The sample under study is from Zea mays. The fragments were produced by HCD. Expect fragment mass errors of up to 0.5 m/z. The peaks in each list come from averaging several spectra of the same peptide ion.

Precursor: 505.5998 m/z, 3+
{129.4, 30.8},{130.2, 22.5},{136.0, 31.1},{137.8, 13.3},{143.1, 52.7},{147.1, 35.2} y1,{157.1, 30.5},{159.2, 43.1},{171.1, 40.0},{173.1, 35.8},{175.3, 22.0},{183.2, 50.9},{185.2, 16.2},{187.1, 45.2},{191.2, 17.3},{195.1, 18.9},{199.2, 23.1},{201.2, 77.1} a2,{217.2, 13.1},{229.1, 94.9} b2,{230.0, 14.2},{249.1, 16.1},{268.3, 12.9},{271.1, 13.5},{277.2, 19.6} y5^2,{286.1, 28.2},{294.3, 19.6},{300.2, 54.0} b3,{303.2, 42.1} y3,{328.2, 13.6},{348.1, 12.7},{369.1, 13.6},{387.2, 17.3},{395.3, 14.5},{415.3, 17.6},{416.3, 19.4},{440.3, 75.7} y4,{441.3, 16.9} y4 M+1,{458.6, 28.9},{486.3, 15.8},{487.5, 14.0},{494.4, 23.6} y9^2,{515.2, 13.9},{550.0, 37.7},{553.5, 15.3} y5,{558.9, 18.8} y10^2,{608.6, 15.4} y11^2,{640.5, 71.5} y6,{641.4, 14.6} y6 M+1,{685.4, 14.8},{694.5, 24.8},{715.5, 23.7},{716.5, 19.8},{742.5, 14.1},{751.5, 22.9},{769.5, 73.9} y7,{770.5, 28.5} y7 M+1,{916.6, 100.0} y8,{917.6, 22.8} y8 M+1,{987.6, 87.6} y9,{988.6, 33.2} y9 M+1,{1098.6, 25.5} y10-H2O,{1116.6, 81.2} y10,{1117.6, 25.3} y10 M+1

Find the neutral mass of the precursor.
Multiplying (m/z − 1.00728) by 3 gives a neutral mass of 1513.778 Da.

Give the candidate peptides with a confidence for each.
- IDAVEAFESIHGVK (confident)

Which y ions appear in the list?
y1, y3, y4, y5, y6, y7, y8, y9, y10 and y11.

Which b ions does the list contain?
b2 and b3.

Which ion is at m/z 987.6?
The signal at m/z 987.6 is annotated y9: the last 9 residues (AFESIHGVK), charge 1+.